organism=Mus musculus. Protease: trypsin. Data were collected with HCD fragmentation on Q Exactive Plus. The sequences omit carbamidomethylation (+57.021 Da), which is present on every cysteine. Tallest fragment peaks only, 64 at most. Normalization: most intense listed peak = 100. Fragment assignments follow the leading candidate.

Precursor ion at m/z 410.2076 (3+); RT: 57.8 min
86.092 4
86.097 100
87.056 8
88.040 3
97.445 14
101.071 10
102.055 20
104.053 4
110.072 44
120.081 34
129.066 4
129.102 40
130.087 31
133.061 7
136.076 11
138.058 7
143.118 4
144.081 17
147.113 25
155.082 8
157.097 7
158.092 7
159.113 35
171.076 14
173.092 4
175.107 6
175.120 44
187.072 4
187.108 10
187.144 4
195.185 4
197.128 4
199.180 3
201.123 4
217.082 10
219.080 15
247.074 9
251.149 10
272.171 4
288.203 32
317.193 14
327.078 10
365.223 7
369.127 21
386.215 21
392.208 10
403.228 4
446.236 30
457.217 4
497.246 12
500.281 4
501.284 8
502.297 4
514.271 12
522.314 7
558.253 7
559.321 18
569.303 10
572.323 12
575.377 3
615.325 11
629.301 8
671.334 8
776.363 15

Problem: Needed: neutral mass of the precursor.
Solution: With 1.00728 as the proton mass, (m/z − 1.00728) × 3 = 1227.601 Da.

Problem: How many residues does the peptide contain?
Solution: Its length is 10 residues.

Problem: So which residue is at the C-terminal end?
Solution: R, arginine.

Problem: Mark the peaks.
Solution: y1 = 175.120; y3 = 386.215; y4 = 514.271; y5 = 629.301; y6 = 776.363; y7++ = 457.217; y1-NH3 = 158.092; y4-NH3 = 497.246; a2 = 175.107; imm(L/I) = 86.097; imm(N) = 87.056; imm(D) = 88.040; imm(Q) = 101.071; imm(H) = 110.072; imm(F) = 120.081

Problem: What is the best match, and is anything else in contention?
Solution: TTLHFDQPNR
Match confidence: 99%

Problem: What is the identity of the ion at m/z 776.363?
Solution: mz=776.363; ion=y6; description=the last 6 residues (FDQPNR), charge 1+